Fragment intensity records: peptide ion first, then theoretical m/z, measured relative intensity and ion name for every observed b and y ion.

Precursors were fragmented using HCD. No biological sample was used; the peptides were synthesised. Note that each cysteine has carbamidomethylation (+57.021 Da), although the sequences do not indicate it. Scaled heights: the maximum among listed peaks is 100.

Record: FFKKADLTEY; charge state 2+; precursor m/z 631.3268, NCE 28
182.081  63.6 (y1); 295.144  30.7 (b2); 311.124  19.3 (y2); 369.203  3.4 (b6++); 412.171  14.8 (y3); 423.239  4.5 (b3);
425.745  4.5 (b7++); 476.269  21.6 (b8++); 484.258  15.9 (y8++); 525.255  3.4 (y4); 540.790  100.0 (b9++); 551.334  8.0 (b4);
557.793  20.5 (y9++); 737.398  25.0 (b6); 839.415  26.1 (y7); 850.482  40.9 (b7); 951.530  54.5 (b8); 967.509  63.6 (y8);
1080.572  33.0 (b9); 1114.578  10.2 (y9)

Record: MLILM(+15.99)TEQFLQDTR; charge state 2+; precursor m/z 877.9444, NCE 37
175.119  13.0 (y1); 245.132  100.0 (b2); 276.167  99.0 (y2); 358.216  30.0 (b3); 391.194  12.0 (y3); 471.300  2.0 (b4);
519.252  17.0 (y4); 632.336  18.0 (y5); 779.405  23.0 (y6); 907.463  29.0 (y7); 1036.506  29.0 (y8); 1137.553  54.0 (y9);
1284.589  8.0 (y10); 1397.673  5.0 (y11)

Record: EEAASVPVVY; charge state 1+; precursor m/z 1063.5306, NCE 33
182.081  9.0 (y1); 259.092  39.0 (b2); 281.150  88.0 (y2); 330.130  55.0 (b3); 380.218  5.0 (y3); 401.167  16.0 (b4);
477.271  100.0 (y4); 488.199  13.0 (b5); 576.339  4.0 (y5); 587.267  5.0 (b6); 684.320  2.0 (b7)

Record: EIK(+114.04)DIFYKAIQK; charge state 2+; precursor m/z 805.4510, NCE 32
147.113  44.0 (y1); 243.134  18.0 (b2); 275.171  38.0 (y2); 388.255  26.0 (y3); 459.293  38.0 (y4); 485.272  38.0 (b3);
587.388  40.0 (y5); 684.388  86.0 (y10++); 750.451  53.0 (y6); 897.519  81.0 (y7); 1010.603  39.0 (y8); 1125.630  100.0 (y9);
1367.768  23.0 (y10)

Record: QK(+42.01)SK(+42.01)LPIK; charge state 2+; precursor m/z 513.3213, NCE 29
147.113  29.0 (y1); 260.197  5.0 (y2); 299.171  10.0 (b2); 335.200  2.0 (b5++); 357.250  81.0 (y3); 364.239  2.0 (y6++);
386.203  10.0 (b3); 449.292  6.0 (y7++); 470.334  28.0 (y4); 556.309  3.0 (b4); 640.439  17.0 (y5); 669.393  8.0 (b5);
727.471  100.0 (y6); 897.577  7.0 (y7)

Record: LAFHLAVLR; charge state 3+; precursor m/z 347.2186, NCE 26
175.119  7.0 (y1); 185.128  6.0 (b2); 288.203  5.0 (y2); 354.729  100.0 (y6++); 387.271  12.0 (y3); 428.264  34.0 (y7++);
458.309  56.0 (y4); 463.782  71.0 (y8++); 469.256  11.0 (b4); 571.393  73.0 (y5); 708.452  19.0 (y6)

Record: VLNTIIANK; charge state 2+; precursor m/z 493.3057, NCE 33
147.113  15.0 (y1); 213.160  45.0 (b2); 261.156  35.0 (y2); 327.203  8.0 (b3); 332.193  56.0 (y3); 428.250  10.0 (b4);
445.277  62.0 (y4); 541.334  2.0 (b5); 558.361  29.0 (y5); 659.409  33.0 (y6); 773.452  100.0 (y7); 886.536  24.0 (y8)

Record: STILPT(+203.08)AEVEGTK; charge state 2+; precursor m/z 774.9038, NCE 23
189.087  7.0 (b2); 302.171  81.0 (b3); 415.255  61.0 (b4); 434.225  1.0 (y4); 512.308  1.0 (b5); 533.293  2.0 (y5);
567.780  18.0 (y9++); 624.322  16.0 (y10++); 662.336  3.0 (y6); 680.864  1.0 (y11++); 733.373  1.0 (y7); 1037.500  2.0 (y8);
1134.552  100.0 (y9); 1247.637  20.0 (y10)